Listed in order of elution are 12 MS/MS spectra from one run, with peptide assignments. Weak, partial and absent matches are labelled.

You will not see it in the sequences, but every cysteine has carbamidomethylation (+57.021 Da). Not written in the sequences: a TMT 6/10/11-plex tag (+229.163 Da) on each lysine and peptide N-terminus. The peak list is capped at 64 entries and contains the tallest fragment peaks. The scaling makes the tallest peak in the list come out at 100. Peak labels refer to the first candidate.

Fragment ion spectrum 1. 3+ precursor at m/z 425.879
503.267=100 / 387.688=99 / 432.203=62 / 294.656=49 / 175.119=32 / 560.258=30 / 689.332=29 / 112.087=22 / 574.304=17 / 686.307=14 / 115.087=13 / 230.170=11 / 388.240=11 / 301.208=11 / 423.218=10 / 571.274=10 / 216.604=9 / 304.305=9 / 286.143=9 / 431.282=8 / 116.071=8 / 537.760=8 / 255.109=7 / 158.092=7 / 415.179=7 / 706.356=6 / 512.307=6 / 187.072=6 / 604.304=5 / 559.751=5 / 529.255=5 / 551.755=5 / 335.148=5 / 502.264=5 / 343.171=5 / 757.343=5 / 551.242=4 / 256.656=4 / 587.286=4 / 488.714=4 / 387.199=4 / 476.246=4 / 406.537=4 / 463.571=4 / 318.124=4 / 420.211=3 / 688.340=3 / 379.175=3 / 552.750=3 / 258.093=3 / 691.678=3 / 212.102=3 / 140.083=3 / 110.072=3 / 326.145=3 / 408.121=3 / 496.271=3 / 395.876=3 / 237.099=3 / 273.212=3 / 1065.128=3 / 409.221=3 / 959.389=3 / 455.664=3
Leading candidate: not identified

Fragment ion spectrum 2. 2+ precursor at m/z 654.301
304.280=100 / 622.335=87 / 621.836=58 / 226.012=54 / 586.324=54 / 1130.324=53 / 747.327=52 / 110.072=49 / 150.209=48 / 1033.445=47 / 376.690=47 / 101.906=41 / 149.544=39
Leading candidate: unidentified

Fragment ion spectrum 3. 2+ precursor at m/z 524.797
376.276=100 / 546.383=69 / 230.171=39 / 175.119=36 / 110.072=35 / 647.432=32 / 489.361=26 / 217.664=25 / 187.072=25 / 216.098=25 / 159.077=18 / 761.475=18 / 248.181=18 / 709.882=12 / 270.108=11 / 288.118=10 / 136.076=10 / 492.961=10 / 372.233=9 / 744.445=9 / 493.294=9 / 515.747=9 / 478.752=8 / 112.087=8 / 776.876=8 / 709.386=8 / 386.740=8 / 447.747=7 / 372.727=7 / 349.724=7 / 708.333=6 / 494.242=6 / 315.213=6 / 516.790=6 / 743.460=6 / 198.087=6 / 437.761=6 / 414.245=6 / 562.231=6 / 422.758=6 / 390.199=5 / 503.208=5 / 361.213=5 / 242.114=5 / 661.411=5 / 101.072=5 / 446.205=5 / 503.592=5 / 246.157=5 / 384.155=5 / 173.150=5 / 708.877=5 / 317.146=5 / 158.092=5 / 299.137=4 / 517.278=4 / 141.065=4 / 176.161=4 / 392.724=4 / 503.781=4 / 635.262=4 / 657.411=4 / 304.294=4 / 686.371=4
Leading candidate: no peptide assigned

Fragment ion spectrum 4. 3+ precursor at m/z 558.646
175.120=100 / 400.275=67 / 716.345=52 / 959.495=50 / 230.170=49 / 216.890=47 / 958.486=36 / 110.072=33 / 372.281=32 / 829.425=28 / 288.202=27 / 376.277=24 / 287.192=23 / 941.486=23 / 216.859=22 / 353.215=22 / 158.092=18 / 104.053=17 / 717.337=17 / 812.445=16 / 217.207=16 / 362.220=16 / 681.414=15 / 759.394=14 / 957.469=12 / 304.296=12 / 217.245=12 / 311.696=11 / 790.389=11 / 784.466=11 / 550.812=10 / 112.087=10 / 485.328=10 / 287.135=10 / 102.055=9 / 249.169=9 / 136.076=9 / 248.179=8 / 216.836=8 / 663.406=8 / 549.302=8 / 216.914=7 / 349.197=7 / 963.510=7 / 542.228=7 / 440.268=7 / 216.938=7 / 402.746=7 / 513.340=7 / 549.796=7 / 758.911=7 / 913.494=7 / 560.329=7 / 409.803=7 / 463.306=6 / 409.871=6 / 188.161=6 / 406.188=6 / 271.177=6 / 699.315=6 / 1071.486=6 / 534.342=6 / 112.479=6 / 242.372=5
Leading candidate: none found

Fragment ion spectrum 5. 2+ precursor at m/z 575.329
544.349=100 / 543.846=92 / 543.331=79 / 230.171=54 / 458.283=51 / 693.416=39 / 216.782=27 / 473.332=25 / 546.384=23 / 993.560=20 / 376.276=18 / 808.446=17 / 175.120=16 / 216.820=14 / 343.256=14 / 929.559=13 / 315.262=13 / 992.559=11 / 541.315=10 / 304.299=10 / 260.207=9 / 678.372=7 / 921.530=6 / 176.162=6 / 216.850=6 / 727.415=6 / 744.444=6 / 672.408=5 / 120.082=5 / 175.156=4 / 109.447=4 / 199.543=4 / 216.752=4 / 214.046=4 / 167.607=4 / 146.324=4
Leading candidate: not identified

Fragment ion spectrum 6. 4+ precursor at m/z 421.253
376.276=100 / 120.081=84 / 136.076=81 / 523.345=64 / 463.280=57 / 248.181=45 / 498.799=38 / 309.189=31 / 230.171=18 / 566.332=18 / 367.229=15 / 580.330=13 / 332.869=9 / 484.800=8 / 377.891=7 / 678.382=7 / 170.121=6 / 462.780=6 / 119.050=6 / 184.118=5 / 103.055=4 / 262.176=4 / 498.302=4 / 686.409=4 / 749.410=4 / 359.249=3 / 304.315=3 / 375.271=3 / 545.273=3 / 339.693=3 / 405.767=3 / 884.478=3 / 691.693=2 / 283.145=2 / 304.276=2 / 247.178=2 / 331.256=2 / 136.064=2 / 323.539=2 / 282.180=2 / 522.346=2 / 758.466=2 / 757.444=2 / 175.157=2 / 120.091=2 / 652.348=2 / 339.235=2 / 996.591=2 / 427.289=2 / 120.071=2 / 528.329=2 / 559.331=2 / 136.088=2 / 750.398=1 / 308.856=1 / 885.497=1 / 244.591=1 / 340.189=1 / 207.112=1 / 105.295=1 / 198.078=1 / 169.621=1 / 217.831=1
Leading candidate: not identified

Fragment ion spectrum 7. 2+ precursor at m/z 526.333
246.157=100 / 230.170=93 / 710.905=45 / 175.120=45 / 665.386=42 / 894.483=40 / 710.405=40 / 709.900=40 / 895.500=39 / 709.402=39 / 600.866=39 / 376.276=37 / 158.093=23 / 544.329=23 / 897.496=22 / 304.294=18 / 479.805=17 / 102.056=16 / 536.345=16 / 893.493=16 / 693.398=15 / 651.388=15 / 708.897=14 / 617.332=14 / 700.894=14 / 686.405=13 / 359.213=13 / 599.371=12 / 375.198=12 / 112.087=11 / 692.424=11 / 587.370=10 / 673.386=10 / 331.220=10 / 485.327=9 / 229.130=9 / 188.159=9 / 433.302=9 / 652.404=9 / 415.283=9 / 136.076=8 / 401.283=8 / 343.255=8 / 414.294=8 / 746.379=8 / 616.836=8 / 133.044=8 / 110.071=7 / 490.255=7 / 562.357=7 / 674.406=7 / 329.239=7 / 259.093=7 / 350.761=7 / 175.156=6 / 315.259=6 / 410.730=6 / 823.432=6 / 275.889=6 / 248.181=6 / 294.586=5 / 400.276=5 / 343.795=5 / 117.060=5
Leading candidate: not identified

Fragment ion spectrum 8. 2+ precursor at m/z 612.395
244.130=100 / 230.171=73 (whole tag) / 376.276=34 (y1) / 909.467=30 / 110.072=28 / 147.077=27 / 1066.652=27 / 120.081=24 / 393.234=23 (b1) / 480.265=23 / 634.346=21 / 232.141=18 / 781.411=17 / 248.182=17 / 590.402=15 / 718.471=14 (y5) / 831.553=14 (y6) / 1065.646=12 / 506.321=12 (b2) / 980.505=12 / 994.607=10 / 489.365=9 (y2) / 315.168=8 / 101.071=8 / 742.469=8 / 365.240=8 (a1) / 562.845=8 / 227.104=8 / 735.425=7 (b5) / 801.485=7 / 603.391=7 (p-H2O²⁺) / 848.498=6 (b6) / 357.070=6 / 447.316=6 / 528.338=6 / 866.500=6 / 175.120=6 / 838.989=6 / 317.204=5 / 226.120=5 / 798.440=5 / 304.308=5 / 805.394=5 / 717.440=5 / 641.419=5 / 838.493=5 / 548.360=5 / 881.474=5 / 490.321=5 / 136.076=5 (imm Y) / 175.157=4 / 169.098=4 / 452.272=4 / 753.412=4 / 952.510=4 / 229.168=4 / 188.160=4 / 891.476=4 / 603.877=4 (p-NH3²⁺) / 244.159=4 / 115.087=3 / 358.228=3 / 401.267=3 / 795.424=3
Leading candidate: YLSAALK
Assignment confidence: long shot

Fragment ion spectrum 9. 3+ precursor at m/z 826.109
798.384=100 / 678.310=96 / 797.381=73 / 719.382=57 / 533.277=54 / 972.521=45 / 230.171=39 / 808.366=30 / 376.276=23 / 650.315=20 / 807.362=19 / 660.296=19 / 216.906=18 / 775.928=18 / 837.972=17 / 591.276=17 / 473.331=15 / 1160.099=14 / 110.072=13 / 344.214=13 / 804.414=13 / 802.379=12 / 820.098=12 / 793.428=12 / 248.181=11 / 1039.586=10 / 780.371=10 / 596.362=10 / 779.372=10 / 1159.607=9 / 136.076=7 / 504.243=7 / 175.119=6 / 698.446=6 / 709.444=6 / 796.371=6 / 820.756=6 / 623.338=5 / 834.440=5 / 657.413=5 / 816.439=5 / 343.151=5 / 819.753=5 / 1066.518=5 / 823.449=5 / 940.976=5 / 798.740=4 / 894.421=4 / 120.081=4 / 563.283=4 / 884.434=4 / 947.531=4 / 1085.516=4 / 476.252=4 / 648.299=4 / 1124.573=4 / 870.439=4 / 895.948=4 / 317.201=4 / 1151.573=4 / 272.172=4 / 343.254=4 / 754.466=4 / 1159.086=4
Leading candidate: unassigned

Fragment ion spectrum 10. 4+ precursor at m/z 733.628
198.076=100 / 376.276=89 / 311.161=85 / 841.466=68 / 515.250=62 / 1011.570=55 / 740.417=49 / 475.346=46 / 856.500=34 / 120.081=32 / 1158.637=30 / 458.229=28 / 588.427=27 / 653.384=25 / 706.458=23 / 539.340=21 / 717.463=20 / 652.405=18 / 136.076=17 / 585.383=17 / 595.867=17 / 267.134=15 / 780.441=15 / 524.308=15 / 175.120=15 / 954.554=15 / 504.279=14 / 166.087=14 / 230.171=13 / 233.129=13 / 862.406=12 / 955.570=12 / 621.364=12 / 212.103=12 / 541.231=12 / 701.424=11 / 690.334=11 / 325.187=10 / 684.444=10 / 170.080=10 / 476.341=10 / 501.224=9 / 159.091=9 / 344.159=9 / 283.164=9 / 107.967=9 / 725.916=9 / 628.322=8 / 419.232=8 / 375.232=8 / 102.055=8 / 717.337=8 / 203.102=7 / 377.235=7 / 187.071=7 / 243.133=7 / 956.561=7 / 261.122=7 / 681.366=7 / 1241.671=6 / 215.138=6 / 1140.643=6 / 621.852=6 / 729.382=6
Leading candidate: unassigned

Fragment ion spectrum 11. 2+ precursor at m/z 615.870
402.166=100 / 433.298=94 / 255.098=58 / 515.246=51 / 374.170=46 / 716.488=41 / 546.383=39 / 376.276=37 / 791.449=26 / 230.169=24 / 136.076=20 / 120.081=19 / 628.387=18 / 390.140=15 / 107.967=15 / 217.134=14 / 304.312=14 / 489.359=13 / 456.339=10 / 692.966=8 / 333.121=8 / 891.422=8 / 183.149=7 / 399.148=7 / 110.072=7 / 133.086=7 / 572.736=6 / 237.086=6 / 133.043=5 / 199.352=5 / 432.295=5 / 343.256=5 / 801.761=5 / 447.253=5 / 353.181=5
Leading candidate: no peptide assigned

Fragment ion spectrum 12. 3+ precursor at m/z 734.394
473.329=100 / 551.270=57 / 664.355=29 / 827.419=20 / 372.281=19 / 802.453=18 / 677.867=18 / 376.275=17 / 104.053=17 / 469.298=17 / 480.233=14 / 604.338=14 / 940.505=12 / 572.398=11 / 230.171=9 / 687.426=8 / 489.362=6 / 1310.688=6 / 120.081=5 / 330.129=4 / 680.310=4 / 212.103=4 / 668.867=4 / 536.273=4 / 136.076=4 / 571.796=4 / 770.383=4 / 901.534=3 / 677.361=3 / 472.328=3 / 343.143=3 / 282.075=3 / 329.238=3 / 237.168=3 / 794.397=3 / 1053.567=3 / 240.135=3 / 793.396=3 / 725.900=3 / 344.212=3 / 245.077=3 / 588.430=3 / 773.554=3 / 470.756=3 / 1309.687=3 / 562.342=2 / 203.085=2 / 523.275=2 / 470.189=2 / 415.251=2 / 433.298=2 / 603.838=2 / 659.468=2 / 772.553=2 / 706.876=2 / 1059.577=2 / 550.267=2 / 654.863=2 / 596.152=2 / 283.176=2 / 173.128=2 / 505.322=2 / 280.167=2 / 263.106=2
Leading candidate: unassigned

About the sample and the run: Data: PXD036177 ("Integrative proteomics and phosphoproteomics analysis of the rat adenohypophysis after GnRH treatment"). Species sampled: Rattus norvegicus. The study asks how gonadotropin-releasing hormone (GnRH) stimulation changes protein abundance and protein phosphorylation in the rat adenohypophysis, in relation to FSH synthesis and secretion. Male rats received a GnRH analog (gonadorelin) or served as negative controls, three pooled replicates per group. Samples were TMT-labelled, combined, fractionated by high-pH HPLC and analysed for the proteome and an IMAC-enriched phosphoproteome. Proteins were subjected to digestion with trypsin. Mass spectrometer Q Exactive HF, fragmentation HCD.